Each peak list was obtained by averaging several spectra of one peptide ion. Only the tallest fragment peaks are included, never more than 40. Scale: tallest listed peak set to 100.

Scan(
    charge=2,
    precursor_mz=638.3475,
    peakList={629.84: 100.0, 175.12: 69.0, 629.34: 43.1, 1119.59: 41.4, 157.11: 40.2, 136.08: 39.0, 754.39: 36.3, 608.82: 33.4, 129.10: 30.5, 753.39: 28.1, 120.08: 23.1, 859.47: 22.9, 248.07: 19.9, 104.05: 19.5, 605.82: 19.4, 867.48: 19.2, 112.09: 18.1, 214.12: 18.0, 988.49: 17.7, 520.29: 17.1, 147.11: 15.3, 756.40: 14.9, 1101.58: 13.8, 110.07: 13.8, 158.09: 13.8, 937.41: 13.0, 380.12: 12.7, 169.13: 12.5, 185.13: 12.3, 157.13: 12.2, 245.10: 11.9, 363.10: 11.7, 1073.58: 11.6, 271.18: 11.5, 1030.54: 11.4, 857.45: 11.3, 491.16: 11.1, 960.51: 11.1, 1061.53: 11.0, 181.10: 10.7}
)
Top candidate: RPYPLETMLR
Certainty: confident
PTMs: none | Calculated monoisotopic mass: 1274.6805 Da | Stretches of unproven order: P2-Y3, P4-E6
Peak identities: 104.05 = imm M, 112.09 = imm R-NH3, 136.08 = imm Y, 157.11 = y_1-H2O, 158.09 = y_1-NH3, 175.12 = y_1, 271.18 = y_2-NH3, 520.29 = y_4, 629.34 = p-H2O++, 629.84 = p-NH3++, 756.40 = b_6, 857.45 = b_7, 859.47 = y_7, 988.49 = b_8, 1073.58 = a_9, 1101.58 = b_9, 1119.59 = y_9

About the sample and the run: The sample was sourced from Escherichia coli. Fragmentation was done with HCD.